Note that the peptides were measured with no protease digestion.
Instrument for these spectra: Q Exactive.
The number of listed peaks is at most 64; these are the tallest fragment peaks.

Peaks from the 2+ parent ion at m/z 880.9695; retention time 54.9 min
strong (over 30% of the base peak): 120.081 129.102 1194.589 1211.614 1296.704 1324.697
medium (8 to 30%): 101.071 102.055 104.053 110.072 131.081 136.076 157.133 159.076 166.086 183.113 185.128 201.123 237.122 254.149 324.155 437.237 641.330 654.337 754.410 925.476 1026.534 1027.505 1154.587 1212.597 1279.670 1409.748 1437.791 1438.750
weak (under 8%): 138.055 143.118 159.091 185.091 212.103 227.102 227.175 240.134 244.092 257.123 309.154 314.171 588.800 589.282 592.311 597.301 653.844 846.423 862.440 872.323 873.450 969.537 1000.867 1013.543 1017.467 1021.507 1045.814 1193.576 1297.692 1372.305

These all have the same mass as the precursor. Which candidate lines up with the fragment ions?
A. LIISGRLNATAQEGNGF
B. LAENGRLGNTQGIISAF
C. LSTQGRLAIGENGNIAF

Answer: B, LAENGRLGNTQGIISAF. The matched b and y ions number 2 for A, 14 for B and 4 for C.

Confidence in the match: 99%
Fragment ions:
1211.614  b12
1324.697  b13
1296.704  a13
1194.589  b12-17
120.081  imm. F
166.086  y1
1437.791  b14
1154.587  b11
237.122  y2
159.076  SA internal
641.330  b6
654.337  b13-17^2+
185.128  b2
201.123  IS internal
754.410  b7
157.133  a2
102.055  imm. E
925.476  b9
324.155  y3
437.237  y4
183.113  IS-18 internal
1026.534  b10
101.071  imm. Q
131.081  SA-28 internal
244.092  EN internal
597.301  b12-18^2+
227.175  II internal
314.171  b3
653.844  b13-18^2+